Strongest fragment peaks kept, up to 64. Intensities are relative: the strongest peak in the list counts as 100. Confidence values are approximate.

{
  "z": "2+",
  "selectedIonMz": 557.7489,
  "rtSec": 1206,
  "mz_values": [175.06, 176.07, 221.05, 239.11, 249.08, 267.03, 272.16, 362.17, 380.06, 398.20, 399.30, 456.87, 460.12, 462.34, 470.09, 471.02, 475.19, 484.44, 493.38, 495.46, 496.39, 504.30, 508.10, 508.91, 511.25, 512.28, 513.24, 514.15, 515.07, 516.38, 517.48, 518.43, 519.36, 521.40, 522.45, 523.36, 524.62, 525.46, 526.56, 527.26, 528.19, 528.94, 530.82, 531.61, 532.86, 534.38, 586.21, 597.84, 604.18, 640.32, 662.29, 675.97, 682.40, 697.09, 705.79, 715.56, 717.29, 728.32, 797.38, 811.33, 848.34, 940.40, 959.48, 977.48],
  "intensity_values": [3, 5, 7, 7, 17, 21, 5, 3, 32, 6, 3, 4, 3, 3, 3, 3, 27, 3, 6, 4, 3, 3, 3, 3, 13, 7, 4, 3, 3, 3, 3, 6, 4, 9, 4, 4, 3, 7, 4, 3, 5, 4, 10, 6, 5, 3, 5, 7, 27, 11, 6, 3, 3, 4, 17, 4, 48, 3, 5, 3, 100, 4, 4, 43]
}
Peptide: HEMLEGNER (almost certain, 99%)
Chemical formula: C44H71N15O17S; Theoretical neutral mass: 1113.4873 Da; Precursor error: -3.6 ppm; Share of listed intensity explained: 63%; Bond coverage: 7 of 8; Measured neutral mass: 1113.483 Da
Marked peaks:
848.34 y7
717.29 y6
977.48 y8
380.06 b3-H2O
475.19 y4
604.18 y5
267.03 b2
249.08 b2-H2O
511.25 b4
640.32 b5
239.11 a2
398.20 b3
586.21 y5-H2O
959.48 y8-H2O
940.40 b8
175.06 y1
811.33 b7

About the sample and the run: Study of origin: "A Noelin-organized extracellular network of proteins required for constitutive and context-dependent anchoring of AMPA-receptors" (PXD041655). Species in the dataset: Mus musculus and Rattus norvegicus. Recorded for this sample: method: Orbitrap Elite, nanoLC-MS/MS, CID top-10, positive; genotype: Noelin-1/2/3 triple knockout; treatment: affinity purification with anti-GluA1-4 antibody mix. The peptides result from digestion with trypsin. Tandem mass spectra were obtained by CID. Fragment m/z values are accurate only to about 0.5.